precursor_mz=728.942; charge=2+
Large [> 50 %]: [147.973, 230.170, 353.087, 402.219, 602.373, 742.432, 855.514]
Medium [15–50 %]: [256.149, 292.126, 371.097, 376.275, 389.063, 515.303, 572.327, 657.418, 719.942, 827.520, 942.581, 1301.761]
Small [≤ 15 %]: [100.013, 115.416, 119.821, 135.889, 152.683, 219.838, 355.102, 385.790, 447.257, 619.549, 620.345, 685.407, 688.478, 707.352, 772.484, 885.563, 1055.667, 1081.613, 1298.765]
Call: [TMT6plex]-GDLGLGLPEK[TMT6plex] - 99%
PTMs: a TMT 6/10/11-plex tag on the N-terminus and a TMT 6/10/11-plex tag on K10 | Formula: C60[13C]8H115N13[15N]2O19 | Calculated mass: 1455.8703 Da | Explained intensity: 62% | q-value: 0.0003 | Observed mass: 1455.869 Da | Order taken from the database: G1-D2, P8-E9
Explained peaks: 230.170: tag ion, 376.275: y1, 402.219: b2, 515.303: b3, 572.327: b4, 602.373: y3, 657.418: a5, 685.407: b5, 719.942: p-H2O++, 742.432: b6, 772.484: y5, 827.520: a7, 855.514: b7, 885.563: y6, 942.581: y7, 1055.667: y8, 1081.613: b9

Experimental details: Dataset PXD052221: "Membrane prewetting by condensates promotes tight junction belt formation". The sample analysed here came from Canis lupus familiaris. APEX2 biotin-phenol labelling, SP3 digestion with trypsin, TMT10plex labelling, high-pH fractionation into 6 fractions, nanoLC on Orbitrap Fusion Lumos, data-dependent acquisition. Sample details: strain: MDCK-II. Digestion enzyme: trypsin. The instrument in this experiment was Orbitrap Fusion Lumos.